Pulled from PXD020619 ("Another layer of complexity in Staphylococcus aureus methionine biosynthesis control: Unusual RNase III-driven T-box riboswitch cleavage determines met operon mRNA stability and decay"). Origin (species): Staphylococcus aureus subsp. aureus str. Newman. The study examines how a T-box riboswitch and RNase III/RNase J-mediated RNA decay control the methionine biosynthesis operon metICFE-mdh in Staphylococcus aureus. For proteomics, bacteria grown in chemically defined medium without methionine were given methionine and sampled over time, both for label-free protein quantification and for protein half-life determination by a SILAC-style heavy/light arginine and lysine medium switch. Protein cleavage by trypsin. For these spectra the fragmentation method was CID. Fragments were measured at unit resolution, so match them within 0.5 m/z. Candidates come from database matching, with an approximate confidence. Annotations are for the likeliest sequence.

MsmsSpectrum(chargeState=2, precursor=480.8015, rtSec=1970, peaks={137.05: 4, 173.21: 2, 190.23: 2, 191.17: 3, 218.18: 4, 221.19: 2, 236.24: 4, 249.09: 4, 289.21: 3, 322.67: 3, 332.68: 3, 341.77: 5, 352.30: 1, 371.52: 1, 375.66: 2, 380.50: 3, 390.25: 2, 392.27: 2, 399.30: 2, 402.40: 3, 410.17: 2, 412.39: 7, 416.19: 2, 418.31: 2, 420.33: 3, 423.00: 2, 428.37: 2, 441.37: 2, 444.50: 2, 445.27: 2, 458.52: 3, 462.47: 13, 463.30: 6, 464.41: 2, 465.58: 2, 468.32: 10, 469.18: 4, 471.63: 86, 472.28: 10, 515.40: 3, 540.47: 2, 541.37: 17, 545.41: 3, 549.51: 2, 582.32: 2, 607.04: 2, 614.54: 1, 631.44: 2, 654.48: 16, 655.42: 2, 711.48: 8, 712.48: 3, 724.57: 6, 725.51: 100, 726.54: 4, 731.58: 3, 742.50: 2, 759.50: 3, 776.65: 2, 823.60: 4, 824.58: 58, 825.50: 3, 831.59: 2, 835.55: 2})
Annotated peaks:
b2-H2O: 218.18
b2: 236.24
b3-H2O: 289.21
b4-H2O: 402.40
y3: 412.39
b4: 420.33
prec-H2O++: 471.63
y4: 541.37
b5: 549.51
y5: 654.48
y5 iso1: 655.42
y6: 725.51
y6 iso1: 726.54
b7-NH3: 759.50
b7: 776.65
y7: 824.58
y7 iso1: 825.50
Suggested sequence: K[+8.0142]VAIENLR[+10.0083] [99%]
Elemental formula: C29[13C]12H75N7[15N]6O12; Theoretical neutral mass: 959.5883 Da; Share of listed intensity explained: 68%; Bond coverage: 6 of 7; From protein: ATP-dependent 6-phosphofructokinase (pfkA, A6QHN3); Position in protein: 83-90; Taxon: Staphylococcus aureus; Measured neutral mass: 959.588 Da; Stretches of unproven order: N6-L7